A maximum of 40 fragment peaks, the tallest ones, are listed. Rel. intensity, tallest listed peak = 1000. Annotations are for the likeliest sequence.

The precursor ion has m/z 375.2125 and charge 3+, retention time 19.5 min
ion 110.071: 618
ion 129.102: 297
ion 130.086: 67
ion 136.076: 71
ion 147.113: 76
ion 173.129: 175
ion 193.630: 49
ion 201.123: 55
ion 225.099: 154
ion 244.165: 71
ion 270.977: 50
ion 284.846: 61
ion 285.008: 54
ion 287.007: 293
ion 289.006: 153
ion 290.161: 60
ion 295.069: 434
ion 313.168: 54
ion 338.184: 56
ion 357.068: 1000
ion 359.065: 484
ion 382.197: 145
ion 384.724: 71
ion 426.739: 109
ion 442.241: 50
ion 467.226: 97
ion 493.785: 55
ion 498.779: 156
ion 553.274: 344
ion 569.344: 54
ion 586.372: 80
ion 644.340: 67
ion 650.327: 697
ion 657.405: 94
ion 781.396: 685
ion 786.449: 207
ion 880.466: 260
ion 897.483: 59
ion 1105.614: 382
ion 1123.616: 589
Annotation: 147.113 y1 | 244.165 y2 | 586.372 y5 | 657.405 y6 | 786.449 y7 | 493.785 y9(2+) | 225.099 b2 | 338.184 b3 | 467.226 b4 | 781.396 b7 | 880.466 b8 | 129.102 y1-H2O | 130.086 y1-NH3 | 569.344 y5-NH3 | 384.724 y7-H2O(2+) | 382.197 b7-H2O(2+) | 110.071 imm(H)
Match: HSLEASRVPK (99%)
Modified residues: none; Molecular formula: C48H82N16O15; Calculated monoisotopic mass: 1122.6146 Da; Mass error: +1.0 ppm; Protein: Nuclear protein MDM1 (MDM1, Q8TC05); Protein positions: 108-117; Taxon: Homo sapiens; Residues the ladder does not order: S6-R7

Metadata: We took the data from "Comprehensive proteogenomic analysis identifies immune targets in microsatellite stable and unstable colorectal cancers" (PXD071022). Taxonomy: Homo sapiens. Sample conditions: material: primary tumor tissue (colon); clinical group: colorectal adenocarcinoma; extract: HLA class I peptides (W6/32 immunoprecipitation). Enzyme: none (no digestion step). Instrument: Orbitrap Ascend.